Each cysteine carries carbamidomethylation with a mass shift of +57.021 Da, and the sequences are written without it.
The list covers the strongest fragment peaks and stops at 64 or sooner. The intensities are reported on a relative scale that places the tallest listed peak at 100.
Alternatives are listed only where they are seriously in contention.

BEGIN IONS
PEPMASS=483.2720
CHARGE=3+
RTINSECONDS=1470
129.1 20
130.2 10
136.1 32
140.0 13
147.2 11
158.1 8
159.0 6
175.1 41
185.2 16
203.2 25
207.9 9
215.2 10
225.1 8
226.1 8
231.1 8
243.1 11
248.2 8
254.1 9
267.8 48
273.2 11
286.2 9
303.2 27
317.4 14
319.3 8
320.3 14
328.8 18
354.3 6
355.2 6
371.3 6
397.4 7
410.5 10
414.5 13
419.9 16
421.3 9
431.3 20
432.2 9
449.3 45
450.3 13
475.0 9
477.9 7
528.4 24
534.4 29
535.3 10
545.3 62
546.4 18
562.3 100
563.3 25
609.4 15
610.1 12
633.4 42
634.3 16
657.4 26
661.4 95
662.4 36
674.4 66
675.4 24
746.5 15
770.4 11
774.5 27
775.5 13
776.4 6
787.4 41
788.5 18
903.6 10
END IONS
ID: YREIVLENQKR
Confidence in the match: 0.99
Error: -0.1 ppm
Intensity explained: 63%
Measured neutral mass: 1446.794 Da
Residues whose order the peaks leave open: Y1-R2
Explained peaks:
175.1 y1
303.2 y2
431.3 y3
545.3 y4
674.4 y5
787.4 y6
320.3 b2
449.3 b3
225.1 b3^2+
562.3 b4
661.4 b5
774.5 b6
903.6 b7
158.1 y1-17
286.2 y2-17
528.4 y4-17
770.4 y6-17
421.3 a3
534.4 a4
136.1 imm Y
450.3 b3 isotope
546.4 y4 isotope
563.3 b4 isotope
662.4 b5 isotope
675.4 y5 isotope
775.5 b6 isotope
788.5 y6 isotope

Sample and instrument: The sample was sourced from Mycolicibacterium smegmatis. Conditions of this sample: material: whole cells; medium: Middlebrook 7H9; time: mid-exponential phase (OD600 0.8); genotype: wild type. Digestion enzyme: trypsin. Note that the instrument was Orbitrap Fusion. Low-resolution MS/MS; allow 0.5 m/z on fragment masses.